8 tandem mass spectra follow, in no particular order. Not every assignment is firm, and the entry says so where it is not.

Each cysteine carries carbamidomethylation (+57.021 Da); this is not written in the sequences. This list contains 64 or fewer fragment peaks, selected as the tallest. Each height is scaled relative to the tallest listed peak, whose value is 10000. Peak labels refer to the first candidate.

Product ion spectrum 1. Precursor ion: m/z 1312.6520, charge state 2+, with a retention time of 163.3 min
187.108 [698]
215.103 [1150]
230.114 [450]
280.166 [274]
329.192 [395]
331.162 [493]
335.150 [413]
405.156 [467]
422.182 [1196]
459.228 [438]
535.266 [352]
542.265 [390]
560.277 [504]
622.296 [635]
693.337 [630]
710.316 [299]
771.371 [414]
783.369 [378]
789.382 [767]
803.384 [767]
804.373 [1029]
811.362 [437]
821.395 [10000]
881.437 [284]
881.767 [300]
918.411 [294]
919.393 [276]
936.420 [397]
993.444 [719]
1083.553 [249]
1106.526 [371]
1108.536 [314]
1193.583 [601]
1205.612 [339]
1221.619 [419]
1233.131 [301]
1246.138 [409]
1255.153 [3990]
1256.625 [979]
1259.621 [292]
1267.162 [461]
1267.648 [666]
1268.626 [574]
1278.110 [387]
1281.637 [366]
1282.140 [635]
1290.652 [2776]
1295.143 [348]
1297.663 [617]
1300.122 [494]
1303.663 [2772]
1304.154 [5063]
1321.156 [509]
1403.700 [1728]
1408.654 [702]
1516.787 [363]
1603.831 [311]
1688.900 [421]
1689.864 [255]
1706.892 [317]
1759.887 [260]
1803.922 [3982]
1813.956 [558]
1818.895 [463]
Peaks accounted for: [(335.150, "y2"), (422.182, "y3"), (535.266, "y4"), (622.296, "y5"), (693.337, "y6"), (821.395, "y7"), (936.420, "y8"), (993.444, "y9"), (1106.526, "y10"), (1688.900, "b16"), (1803.922, "b17"), (405.156, "y3-NH3"), (803.384, "y7-H2O"), (804.373, "y7-NH3"), (918.411, "y8-H2O"), (919.393, "y8-NH3"), (1303.663, "precursor-H2O 2+"), (1304.154, "precursor-NH3 2+"), (187.108, "VS internal"), (230.114, "TQ internal"), (331.162, "TQT internal")]
Interpretation: DILMTQTPLSLPVSLGDQASISCR, carrying a sodium ion in place of a proton (+21.982 Da) at an undetermined site
Probability: 40%
Also possible: none of these, probability 60%

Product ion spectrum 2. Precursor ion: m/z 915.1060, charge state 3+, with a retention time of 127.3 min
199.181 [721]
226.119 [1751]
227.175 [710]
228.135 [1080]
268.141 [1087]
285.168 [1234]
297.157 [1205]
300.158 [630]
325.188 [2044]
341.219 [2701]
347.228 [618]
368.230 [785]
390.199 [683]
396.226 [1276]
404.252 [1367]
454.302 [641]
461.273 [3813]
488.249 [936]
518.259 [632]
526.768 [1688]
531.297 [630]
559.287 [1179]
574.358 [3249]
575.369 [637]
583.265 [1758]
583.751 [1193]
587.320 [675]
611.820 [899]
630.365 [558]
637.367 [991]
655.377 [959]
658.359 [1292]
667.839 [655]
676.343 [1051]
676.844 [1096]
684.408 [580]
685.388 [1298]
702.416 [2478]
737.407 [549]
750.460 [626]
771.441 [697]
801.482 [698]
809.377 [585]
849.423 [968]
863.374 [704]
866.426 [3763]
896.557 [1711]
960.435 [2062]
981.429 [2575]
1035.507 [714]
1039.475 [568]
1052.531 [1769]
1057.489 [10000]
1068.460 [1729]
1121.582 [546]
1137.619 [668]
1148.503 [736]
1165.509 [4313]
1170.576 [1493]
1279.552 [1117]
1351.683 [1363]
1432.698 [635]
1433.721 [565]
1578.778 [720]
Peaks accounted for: [(390.199, "y3"), (809.377, "y7"), (981.429, "y9"), (1068.460, "y10"), (1165.509, "y11"), (583.265, "y11 2+"), (1279.552, "y12"), (285.168, "b2"), (737.407, "b7"), (1052.531, "b9"), (526.768, "b9 2+"), (611.820, "b11 2+"), (1351.683, "b12"), (676.343, "b12 2+"), (268.141, "b2-NH3"), (849.423, "b8-NH3"), (1035.507, "b9-NH3"), (518.259, "b9-NH3 2+"), (300.158, "GLE internal"), (325.188, "INP internal"), (676.844, "b12 2+ M+1")]
Interpretation: QRPGQGLEWIGEINPSN(+0.98)GGTNFNEK
Probability: 85%
Also possible: none of these, probability 15%
PTMs: deamidation on N17
Molecular formula: C118H179N35O41
Bond coverage: 11 of 24
Order not fixed by the main ion series: Q1-R2, P3-L7, E8-W9, I10-G11, N17-G18, G19-F22, N23-K25

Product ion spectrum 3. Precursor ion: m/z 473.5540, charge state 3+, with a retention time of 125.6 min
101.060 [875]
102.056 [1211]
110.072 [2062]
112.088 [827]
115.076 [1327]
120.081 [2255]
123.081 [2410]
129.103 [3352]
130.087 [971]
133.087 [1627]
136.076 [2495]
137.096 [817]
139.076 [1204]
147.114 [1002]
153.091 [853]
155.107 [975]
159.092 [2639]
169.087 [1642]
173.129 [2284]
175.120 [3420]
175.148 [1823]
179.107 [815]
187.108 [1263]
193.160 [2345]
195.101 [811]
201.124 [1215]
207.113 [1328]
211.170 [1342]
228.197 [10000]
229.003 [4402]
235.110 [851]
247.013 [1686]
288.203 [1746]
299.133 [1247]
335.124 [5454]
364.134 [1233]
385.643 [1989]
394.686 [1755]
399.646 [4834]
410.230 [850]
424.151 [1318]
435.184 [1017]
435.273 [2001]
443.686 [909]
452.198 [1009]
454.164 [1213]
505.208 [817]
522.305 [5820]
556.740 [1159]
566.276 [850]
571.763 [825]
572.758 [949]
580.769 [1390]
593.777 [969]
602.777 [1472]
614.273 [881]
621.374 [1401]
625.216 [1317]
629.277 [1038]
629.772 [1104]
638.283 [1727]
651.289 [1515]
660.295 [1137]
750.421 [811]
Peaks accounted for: [(175.120, "y1"), (288.203, "y2"), (435.273, "y3"), (522.305, "y4"), (621.374, "y5"), (750.421, "y6"), (452.198, "y7 2+"), (602.777, "y10 2+"), (660.295, "y11 2+"), (443.686, "y7-NH3 2+"), (593.777, "y10-H2O 2+"), (651.289, "y11-H2O 2+"), (187.108, "a2"), (102.056, "Imm-E"), (112.088, "Imm-R-NH3"), (120.081, "Imm-F")]
Interpretation: VDSLTDEVSFLR + a calcium ion in place of two protons (+37.947 Da) (site open)
Probability: 90%
Also possible: none found
Species: Homo sapiens

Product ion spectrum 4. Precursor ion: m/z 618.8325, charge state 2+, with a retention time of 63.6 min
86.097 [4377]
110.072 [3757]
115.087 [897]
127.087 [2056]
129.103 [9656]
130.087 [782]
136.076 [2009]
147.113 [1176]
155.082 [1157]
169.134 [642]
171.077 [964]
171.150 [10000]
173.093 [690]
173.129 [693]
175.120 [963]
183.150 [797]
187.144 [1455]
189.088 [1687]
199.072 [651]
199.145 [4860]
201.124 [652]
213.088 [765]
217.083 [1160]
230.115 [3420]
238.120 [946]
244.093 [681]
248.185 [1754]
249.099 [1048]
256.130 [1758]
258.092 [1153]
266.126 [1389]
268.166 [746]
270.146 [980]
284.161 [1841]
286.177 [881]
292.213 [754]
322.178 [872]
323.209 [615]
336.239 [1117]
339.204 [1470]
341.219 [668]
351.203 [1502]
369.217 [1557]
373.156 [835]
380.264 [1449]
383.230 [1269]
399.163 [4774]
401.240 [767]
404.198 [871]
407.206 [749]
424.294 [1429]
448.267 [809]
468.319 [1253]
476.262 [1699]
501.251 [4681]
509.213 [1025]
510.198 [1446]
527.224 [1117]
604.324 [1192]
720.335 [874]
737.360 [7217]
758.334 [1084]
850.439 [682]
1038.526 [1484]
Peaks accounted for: [(399.163, "y3"), (527.224, "y4"), (737.360, "y6"), (850.439, "y7"), (1038.526, "y9"), (199.145, "b2"), (286.177, "b3"), (244.093, "y2-H2O"), (509.213, "y4-H2O"), (510.198, "y4-NH3"), (720.335, "y6-NH3"), (268.166, "b3-H2O"), (369.217, "b4-H2O"), (171.150, "a2"), (339.204, "PIQ internal"), (401.240, "VSTL internal"), (476.262, "PIQH internal"), (604.324, "PIQHQ internal"), (86.097, "Imm-L/I"), (110.072, "Imm-H")]
Interpretation: VVSTLPIQHQD
Probability: 99%
Also possible: none found
PTMs: none
Molecular formula: C54H89N15O18
Bond coverage: 6 of 10
Order not fixed by the main ion series: P6-I7, H9-D11

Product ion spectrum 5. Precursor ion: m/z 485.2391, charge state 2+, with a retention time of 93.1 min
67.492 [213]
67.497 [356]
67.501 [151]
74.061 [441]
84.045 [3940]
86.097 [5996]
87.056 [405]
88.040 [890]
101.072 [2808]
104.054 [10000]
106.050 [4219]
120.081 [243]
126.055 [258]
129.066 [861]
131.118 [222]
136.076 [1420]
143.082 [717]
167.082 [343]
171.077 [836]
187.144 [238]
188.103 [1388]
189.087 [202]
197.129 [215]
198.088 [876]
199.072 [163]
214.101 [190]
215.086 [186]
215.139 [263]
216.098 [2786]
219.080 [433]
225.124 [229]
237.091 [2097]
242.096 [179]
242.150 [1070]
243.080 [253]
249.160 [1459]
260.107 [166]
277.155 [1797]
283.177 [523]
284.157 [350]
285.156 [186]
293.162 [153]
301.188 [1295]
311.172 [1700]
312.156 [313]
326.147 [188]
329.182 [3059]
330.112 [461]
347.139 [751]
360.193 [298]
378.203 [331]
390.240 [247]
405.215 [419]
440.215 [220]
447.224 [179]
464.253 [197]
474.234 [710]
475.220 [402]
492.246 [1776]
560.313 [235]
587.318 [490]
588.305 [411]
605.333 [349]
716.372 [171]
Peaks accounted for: [(106.050, "y1"), (237.091, "y2"), (216.098, "b2"), (329.182, "b3"), (492.246, "b4"), (605.333, "b5"), (88.040, "y1-H2O"), (219.080, "y2-H2O"), (347.139, "y3-H2O"), (198.088, "b2-H2O"), (199.072, "b2-NH3"), (311.172, "b3-H2O"), (312.156, "b3-NH3"), (474.234, "b4-H2O"), (475.220, "b4-NH3"), (587.318, "b5-H2O"), (588.305, "b5-NH3"), (87.056, "a1"), (188.103, "a2"), (301.188, "a3"), (464.253, "a4"), (187.144, "TL-CO internal"), (197.129, "TL-H2O internal"), (215.139, "TL internal"), (242.150, "LQ internal"), (249.160, "LY-CO internal"), (260.107, "QM internal"), (277.155, "LY internal"), (360.193, "TLY-H2O internal"), (378.203, "TLY internal"), (390.240, "LYL internal"), (405.215, "YLQ internal"), (74.061, "Imm-T"), (84.045, "Imm-Q-NH3"), (86.097, "Imm-L/I"), (101.072, "Imm-Q"), (104.054, "Imm-M"), (136.076, "Imm-Y")]
Interpretation: NTLYLQMS
Probability: 99%
Also possible: none found
PTMs: none
Molecular formula: C42H68N10O14S
Bond coverage: 6 of 7
Species: Homo sapiens
Order not fixed by the main ion series: N1-T2

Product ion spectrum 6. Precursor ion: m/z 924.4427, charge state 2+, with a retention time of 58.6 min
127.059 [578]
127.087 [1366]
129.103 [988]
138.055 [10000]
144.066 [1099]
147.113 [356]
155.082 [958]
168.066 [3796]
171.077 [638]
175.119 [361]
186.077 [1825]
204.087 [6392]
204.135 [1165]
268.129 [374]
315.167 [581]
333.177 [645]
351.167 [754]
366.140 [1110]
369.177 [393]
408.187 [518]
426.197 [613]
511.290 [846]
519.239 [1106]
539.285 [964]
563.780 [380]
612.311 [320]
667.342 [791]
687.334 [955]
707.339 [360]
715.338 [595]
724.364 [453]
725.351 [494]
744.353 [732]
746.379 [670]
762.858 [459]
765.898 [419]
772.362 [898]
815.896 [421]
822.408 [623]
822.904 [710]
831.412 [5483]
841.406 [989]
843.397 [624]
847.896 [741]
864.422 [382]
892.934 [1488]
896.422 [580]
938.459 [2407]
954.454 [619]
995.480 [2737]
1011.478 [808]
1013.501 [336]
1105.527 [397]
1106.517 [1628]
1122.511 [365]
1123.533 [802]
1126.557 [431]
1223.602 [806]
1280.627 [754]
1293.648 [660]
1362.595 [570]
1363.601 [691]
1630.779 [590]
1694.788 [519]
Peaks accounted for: [(147.113, "y1"), (204.135, "y2"), (333.177, "y3"), (519.239, "y5"), (687.334, "y7"), (744.353, "y8"), (841.406, "y9"), (938.459, "y10"), (995.480, "y11"), (1123.533, "y12"), (746.379, "y16 2+"), (831.412, "y18 2+"), (725.351, "b8"), (129.103, "y1-H2O"), (315.167, "y3-H2O"), (1105.527, "y12-H2O"), (1106.517, "y12-NH3"), (822.408, "y18-H2O 2+"), (822.904, "y18-NH3 2+"), (707.339, "b8-H2O"), (539.285, "P(+15.99)GP(+15.99)VGV internal")]
Interpretation: GEP(+15.99)GP(+15.99)VGVQGPPGPAGEEGK
Probability: 75%
Also possible: none of these, probability 25%

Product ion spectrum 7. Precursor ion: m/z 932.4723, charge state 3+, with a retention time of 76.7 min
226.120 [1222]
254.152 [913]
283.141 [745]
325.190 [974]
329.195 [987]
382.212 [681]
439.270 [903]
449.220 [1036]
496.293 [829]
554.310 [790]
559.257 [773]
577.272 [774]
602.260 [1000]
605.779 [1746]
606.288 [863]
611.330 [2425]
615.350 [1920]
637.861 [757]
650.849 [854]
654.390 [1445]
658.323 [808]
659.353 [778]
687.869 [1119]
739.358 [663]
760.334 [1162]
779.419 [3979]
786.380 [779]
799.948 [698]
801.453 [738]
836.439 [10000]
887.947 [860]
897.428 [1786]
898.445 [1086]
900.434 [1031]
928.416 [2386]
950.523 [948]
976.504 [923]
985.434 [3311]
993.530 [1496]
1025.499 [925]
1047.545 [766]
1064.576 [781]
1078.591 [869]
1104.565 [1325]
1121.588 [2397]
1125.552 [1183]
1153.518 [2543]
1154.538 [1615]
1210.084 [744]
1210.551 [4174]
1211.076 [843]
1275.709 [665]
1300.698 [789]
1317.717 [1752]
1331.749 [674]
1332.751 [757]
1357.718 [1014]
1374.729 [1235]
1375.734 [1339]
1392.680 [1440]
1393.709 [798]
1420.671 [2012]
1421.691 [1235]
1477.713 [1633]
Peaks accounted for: [(329.195, "y3"), (554.310, "y5"), (611.330, "y6"), (779.419, "y8"), (836.439, "y9"), (602.260, "b6"), (760.334, "b8"), (928.416, "b10"), (985.434, "b11"), (1153.518, "b13"), (577.272, "b13 2+"), (1210.551, "b14"), (605.779, "b14 2+"), (226.120, "GPA internal"), (254.152, "GPV internal"), (283.141, "GPQ internal"), (325.190, "AGPV internal")]
Interpretation: SGDRGETGPAGPAGPVGP(+15.99)VGARGPAGPQGPR
Probability: 20%
Also possible: SGDRGETGPAGPAGP(+15.99)VGPVGARGPAGPQGPR, probability 20%; none of these, probability 60%
Too few site-determining ions to place the modification firmly.

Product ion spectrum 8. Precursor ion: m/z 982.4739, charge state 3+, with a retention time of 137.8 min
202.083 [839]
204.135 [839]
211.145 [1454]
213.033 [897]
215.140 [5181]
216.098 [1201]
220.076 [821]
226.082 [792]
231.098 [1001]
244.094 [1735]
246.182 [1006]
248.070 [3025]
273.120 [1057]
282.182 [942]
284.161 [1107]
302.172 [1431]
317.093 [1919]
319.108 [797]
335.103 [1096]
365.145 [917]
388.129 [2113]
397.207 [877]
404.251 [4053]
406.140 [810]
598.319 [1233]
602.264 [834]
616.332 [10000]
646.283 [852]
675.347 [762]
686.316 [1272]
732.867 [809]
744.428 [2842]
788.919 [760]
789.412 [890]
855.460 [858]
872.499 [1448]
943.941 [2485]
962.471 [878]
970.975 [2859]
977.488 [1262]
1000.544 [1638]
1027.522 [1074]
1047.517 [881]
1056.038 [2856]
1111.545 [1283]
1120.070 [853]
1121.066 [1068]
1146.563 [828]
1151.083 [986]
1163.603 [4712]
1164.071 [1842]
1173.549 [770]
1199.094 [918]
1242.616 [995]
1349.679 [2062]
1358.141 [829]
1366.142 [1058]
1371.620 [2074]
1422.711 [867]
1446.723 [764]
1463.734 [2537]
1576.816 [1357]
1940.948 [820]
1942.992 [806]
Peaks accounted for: [(246.182, "y2"), (404.251, "y4"), (616.332, "y6"), (744.428, "y7"), (1000.544, "y9"), (1163.603, "y10"), (1349.679, "y11"), (675.347, "y11 2+"), (1463.734, "y12"), (1576.816, "y13"), (788.919, "y13 2+"), (1940.948, "y16"), (970.975, "y16 2+"), (1027.522, "y17 2+"), (1056.038, "y18 2+"), (1120.070, "y19 2+"), (1199.094, "y21 2+"), (1242.616, "y22 2+"), (1366.142, "y24 2+"), (215.140, "b2"), (302.172, "b3"), (598.319, "y6-H2O"), (855.460, "y8-NH3"), (962.471, "y16-NH3 2+"), (1047.517, "y18-NH3 2+"), (1111.545, "y19-NH3 2+"), (284.161, "b3-H2O"), (602.264, "b6-H2O"), (202.083, "SN internal"), (216.098, "SQ internal"), (220.076, "SC-CO internal"), (248.070, "SC internal"), (273.120, "SQG internal"), (317.093, "SCS-H2O internal"), (319.108, "CSA internal"), (335.103, "SCS internal"), (365.145, "SNY internal"), (406.140, "SCSA internal")]
Interpretation: TISCSASQGISNYLNWYQQKPDGTVK
Probability: 99%
Also possible: none found
PTMs: only the fixed ones
Molecular formula: C128H197N35O43S
Bond coverage: 17 of 25
Order not fixed by the main ion series: T1-I2, A6-S7, S11-Y13, P21-D22, G23-T24, V25-K26

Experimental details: Protease used: trypsin. Spectra were acquired by HCD fragmentation; the instrument was Q Exactive HF.